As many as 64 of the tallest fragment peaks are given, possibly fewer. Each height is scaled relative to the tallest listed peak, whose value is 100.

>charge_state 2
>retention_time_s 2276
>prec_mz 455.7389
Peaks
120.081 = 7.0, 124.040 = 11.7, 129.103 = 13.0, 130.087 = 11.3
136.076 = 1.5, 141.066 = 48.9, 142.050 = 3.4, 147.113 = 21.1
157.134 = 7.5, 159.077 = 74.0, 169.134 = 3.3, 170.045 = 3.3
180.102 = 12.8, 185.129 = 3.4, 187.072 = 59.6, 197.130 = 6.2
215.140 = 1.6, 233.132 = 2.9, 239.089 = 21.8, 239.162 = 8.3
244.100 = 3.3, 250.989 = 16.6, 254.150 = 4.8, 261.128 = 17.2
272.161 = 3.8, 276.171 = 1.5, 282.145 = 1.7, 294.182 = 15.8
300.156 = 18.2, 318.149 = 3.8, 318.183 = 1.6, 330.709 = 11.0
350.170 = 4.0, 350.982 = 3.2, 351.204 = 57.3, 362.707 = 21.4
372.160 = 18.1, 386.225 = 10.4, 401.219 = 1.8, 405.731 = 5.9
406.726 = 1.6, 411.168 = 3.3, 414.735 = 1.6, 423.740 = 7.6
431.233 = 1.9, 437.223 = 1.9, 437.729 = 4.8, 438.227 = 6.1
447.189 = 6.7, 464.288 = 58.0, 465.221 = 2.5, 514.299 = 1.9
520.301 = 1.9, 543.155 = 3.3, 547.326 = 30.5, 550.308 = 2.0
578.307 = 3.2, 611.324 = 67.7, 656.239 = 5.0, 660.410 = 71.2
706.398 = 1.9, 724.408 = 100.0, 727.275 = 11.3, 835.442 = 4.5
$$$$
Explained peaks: 147.113 y1 +K | 294.182 y2 +F | 351.204 y3 +G | 464.288 y4 +I | 611.324 y5 +M(ox) | 724.408 y6 +L | 362.707 y6²⁺ | 187.072 b2 +GE | 300.156 b3 +L | 447.189 b4 +M(ox) | 129.103 y1-H2O | 130.087 y1-NH3 | 276.171 y2-H2O | 547.326 y5-CH4SO | 660.410 y6-CH4SO | 330.709 y6-CH4SO²⁺ | 835.442 y7-H2O | 282.145 b3-H2O | 159.077 a2 | 272.161 a3 | 423.740 prec-CH4SO²⁺ | 233.132 int(LM(ox)-CO) | 261.128 int(LM(ox)) | 318.149 int(M(ox)IG) | 318.183 int(IGF) | 431.233 int(LM(ox)IG) | 465.221 int(M(ox)IGF) | 120.081 imm F
ID: GELM(ox)IGFK (prob. 99%)
PTMs: oxidation on M4 | Share of listed intensity explained: 73% | Bond coverage: 6 of 7 | Protein match: Testis-expressed protein 9 (TEX9, Q8N6V9) | Organism: Homo sapiens

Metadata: Taxonomy: Homo sapiens. The peptides come from proteins digested with trypsin. Tandem mass spectra were obtained by HCD.